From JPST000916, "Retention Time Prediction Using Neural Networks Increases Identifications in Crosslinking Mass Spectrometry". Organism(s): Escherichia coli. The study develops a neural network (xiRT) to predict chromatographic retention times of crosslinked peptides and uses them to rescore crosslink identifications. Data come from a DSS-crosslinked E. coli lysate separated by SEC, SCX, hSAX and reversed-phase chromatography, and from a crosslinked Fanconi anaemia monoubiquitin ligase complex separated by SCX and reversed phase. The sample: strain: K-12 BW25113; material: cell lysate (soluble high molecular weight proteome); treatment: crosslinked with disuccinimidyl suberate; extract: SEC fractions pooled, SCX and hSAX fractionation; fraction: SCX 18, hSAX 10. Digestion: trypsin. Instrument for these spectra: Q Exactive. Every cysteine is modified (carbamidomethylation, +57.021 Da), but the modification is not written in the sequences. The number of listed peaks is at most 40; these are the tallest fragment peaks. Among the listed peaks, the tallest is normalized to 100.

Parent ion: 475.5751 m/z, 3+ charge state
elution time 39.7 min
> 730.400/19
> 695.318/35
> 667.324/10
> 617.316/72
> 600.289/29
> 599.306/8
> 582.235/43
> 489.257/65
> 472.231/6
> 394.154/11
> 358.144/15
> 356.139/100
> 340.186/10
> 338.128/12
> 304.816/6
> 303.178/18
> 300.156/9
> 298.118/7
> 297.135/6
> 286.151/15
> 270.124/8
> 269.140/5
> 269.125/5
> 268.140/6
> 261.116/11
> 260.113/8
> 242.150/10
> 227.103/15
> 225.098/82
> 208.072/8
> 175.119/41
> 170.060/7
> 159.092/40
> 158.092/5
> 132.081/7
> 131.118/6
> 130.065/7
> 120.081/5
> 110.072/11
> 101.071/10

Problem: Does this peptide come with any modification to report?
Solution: No, nothing to report.

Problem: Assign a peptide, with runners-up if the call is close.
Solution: SHMPEILQWQR (confidence 0.99)

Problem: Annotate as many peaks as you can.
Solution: immonium Q = 101.071, immonium H = 110.072, y1-NH3 = 158.092, immonium W = 159.092, y1 = 175.119, b2 = 225.098, b4²⁺ = 227.103, internal LQ = 242.150, y2-NH3 = 286.151, y2 = 303.178, b3-H2O = 338.128, internal PEI = 340.186, b3 = 356.139, internal MPE = 358.144, y3-NH3 = 472.231, y3 = 489.257, b5 = 582.235, y4-H2O = 599.306, y4-NH3 = 600.289, y4 = 617.316, a6 = 667.324, b6 = 695.318, y5 = 730.400

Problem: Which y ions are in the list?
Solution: y1, y2, y3, y4 and y5.

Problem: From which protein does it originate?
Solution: Endoribonuclease YicC (yicC, P23839), residues 172 to 182.

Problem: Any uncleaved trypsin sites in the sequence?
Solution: It has none.